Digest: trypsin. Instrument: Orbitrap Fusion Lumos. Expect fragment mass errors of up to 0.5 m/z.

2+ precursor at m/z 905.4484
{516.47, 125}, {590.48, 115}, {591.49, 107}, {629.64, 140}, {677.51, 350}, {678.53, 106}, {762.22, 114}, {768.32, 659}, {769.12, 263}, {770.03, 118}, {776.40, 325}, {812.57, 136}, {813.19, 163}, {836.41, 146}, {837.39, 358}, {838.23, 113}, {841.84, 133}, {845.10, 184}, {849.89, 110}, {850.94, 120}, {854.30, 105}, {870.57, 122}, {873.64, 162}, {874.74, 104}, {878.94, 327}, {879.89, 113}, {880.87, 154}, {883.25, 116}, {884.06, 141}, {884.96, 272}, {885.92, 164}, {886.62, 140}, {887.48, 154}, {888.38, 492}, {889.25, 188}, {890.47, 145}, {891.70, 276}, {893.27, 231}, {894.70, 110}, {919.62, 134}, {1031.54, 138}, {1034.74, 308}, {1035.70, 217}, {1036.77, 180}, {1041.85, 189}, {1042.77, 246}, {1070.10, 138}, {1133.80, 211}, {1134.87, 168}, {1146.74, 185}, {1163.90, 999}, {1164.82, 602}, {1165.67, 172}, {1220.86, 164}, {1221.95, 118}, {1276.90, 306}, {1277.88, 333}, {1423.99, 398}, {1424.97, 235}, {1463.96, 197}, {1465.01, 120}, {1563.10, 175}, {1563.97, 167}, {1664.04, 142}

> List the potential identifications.
1. SVTVFIEDNQSGGEVTK - near certain, 99%

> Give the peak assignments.
590.48 y6, 677.51 y7, 919.62 y9, 1034.74 y10, 1163.90 y11, 1276.90 y12, 1423.99 y13, 762.22 y14^2+, 812.57 y15^2+, 891.70 b8, 1133.80 b10, 1220.86 b11, 1277.88 b12, 1463.96 b14, 1563.10 b15, 1664.04 b16, 1146.74 y11-NH3, 629.64 b6-H2O, 873.64 b8-H2O, 516.47 y5-NH3 or b5-H2O, 678.53 y7 M+1, 874.74 b8-H2O M+1, 1035.70 y10 M+1, 1134.87 b10 M+1, 1164.82 y11 M+1, 1221.95 b11 M+1, 1424.97 y13 M+1, 1465.01 b14 M+1, 1563.97 b15 M+1

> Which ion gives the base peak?
The peak at m/z 1163.90 is y11: the last 11 residues (EDNQSGGEVTK), charge 1+.

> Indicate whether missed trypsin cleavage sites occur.
No missed sites.

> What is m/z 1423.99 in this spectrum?
The annotation at m/z 1423.99 is y13, which stands for the last 13 residues (FIEDNQSGGEVTK), charge 1+.